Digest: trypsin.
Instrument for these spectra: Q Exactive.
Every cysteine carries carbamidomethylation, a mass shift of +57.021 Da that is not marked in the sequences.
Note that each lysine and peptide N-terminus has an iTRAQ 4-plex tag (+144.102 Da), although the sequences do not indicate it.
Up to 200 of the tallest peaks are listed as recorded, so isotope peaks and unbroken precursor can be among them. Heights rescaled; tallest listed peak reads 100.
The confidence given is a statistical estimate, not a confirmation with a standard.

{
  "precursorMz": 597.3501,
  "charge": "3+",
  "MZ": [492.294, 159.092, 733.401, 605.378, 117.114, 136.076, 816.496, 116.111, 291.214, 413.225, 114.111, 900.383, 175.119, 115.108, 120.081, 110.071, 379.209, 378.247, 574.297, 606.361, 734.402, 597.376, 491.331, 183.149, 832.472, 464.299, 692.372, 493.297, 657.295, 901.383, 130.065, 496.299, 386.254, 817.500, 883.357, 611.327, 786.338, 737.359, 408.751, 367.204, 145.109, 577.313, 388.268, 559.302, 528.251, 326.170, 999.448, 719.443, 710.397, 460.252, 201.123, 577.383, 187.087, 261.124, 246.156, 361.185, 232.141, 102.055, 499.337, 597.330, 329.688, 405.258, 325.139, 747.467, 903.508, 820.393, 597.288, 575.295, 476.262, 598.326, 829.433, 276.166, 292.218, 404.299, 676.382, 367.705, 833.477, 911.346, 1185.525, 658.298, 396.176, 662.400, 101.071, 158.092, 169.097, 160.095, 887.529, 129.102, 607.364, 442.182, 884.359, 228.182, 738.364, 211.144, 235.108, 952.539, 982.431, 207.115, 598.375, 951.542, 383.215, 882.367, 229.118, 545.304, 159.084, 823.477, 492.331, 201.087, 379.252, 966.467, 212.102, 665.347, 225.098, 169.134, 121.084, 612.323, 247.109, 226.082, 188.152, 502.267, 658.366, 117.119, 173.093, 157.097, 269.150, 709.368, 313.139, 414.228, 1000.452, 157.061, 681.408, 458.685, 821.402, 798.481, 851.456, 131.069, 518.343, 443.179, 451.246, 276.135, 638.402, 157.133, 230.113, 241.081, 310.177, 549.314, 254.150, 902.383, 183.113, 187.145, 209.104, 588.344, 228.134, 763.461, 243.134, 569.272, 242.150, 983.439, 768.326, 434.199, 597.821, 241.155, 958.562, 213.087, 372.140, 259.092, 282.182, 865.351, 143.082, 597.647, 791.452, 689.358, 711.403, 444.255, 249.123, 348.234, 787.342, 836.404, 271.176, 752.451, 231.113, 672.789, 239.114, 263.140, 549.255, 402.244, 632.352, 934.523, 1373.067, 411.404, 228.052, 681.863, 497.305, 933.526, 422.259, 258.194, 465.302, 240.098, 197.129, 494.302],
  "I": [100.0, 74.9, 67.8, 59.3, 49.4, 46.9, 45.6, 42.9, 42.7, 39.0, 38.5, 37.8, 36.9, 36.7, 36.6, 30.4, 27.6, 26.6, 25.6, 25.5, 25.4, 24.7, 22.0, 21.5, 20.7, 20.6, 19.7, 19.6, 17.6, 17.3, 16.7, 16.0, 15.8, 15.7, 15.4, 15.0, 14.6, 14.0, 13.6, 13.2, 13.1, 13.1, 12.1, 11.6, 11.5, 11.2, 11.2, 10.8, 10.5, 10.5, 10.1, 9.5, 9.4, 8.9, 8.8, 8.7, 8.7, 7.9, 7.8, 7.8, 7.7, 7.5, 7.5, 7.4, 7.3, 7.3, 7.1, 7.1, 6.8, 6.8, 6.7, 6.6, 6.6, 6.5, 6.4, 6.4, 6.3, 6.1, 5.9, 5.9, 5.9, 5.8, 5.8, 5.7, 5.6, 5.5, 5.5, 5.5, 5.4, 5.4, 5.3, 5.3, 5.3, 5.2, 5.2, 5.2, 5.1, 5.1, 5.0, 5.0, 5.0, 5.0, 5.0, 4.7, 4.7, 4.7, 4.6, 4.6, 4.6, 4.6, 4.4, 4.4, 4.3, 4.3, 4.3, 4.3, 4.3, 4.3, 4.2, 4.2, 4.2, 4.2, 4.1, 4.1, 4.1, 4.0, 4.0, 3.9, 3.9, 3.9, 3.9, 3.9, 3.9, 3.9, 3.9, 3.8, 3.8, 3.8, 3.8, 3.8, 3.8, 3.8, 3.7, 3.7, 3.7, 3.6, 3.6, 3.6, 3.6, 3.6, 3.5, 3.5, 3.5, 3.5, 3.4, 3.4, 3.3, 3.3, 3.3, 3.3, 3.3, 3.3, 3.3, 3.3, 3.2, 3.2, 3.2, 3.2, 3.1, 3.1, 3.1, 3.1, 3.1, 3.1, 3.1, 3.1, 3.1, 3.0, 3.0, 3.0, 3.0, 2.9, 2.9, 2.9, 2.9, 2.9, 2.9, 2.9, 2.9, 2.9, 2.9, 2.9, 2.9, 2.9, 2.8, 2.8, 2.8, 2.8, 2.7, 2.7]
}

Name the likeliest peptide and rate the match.
1. SPFTVGVAAPLDLSK (0.99)

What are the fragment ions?
- 733.40: b6
- 117.11: reporter
- 816.50: y6
- 116.11: reporter
- 291.21: y1
- 114.11: reporter
- 115.11: reporter
- 120.08: Imm-F
- 378.25: y2
- 606.36: y4
- 734.40: b6 iso1
- 491.33: y3
- 832.47: b7
- 817.50: y6 iso1
- 408.75: y6^2+
- 145.11: cleaved tag
- 577.31: b4
- 559.30: b4-H2O
- 326.17: int. PLD
- 719.44: y5
- 232.14: b1
- 903.51: b8
- 476.26: b3
- 292.22: y1 iso1
- 676.38: b5
- 833.48: b7 iso1
- 887.53: y7
- 607.36: y4 iso1
- 492.33: y3 iso1
- 379.25: y2 iso1
- 121.08: Imm-F iso1
- 502.27: int. PFTVG
- 658.37: b5-H2O
- 117.12: reporter
- 798.48: y6-H2O
- 549.31: y10-NH3^2+
- 588.34: y4-H2O
- 228.13: int. GVA
- 242.15: int. VAA
- 958.56: y8
- 282.18: int. APL

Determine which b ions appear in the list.
b1, b3, b4, b5, b6, b7 and b8.

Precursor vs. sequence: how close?
The mass error is +3.1 ppm, as the calculated m/z is 597.3483.

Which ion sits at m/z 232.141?
The ion observed at m/z 232.141 is b1. It represents the first residue (S), charge 1+.